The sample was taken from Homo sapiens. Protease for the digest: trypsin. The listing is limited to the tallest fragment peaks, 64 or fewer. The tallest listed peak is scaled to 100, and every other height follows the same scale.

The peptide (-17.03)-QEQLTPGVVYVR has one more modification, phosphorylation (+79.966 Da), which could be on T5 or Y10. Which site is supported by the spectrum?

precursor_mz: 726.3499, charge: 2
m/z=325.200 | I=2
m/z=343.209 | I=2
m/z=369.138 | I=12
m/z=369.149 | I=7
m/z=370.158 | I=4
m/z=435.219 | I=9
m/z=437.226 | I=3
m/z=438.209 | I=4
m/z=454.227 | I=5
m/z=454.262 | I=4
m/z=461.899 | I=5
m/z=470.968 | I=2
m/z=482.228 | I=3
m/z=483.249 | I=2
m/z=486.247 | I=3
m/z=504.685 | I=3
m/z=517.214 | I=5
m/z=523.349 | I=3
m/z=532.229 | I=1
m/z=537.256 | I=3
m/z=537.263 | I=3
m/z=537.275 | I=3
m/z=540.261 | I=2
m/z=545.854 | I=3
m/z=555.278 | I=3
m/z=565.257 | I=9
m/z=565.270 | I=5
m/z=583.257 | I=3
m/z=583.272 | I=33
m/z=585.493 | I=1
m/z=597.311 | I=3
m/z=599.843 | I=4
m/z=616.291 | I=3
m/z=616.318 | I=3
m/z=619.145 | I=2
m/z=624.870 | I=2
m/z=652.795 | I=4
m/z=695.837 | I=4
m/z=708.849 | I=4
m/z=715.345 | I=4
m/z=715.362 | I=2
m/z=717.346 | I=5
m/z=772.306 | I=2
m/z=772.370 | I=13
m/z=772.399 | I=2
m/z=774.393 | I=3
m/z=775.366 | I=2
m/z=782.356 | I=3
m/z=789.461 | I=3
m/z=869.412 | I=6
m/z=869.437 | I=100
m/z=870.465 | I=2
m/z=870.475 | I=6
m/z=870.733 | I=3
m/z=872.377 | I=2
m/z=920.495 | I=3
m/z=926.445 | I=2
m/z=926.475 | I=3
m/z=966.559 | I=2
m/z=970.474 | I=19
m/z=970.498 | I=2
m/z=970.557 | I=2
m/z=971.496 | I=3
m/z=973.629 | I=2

On the basis of b5 at 583.272, y6 at 772.370 and y7 at 869.437, the site that fits is Y10, not T5. Y10 carries the modification: (-17.03)-QEQLTPGVVY(+79.97)VR.

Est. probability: 99%
Labelled peaks: 369.138 = b3; 435.219 = y7^2; 454.227 = a4; 482.228 = b4; 517.214 = y3; 555.278 = a5; 565.257 = b5-H2O; 583.272 = b5; 597.311 = y10-H2O^2; 616.291 = y4; 715.362 = y5; 717.346 = precursor-H2O^2; 772.370 = y6; 869.437 = y7; 970.474 = y8